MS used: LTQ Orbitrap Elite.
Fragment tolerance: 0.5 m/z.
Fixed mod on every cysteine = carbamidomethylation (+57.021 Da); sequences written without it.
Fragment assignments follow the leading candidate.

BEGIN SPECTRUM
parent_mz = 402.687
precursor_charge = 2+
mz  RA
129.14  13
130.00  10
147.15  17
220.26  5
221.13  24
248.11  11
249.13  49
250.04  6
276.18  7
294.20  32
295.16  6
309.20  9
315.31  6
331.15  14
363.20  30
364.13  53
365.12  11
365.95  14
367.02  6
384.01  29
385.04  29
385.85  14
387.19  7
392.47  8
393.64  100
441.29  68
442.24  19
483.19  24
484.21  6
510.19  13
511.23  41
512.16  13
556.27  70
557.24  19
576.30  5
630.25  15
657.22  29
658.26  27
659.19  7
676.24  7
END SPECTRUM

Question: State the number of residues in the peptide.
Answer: It has 7 residues.

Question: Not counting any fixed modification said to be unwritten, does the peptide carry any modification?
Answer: Yes, oxidation on M6.

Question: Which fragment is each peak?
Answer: 129.14 is y1-18 | 147.15 is y1 | 276.18 is y2-18 | 294.20 is y2 | 363.20 is y3-18 | 364.13 is y3-17 | 365.12 is y3-17 M+1 | 393.64 is prec-18^2+ | 511.23 is b5 | 512.16 is b5 M+1 | 676.24 is y6

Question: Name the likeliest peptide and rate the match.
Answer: QGHTSM[Oxidation]K [very likely, 85%]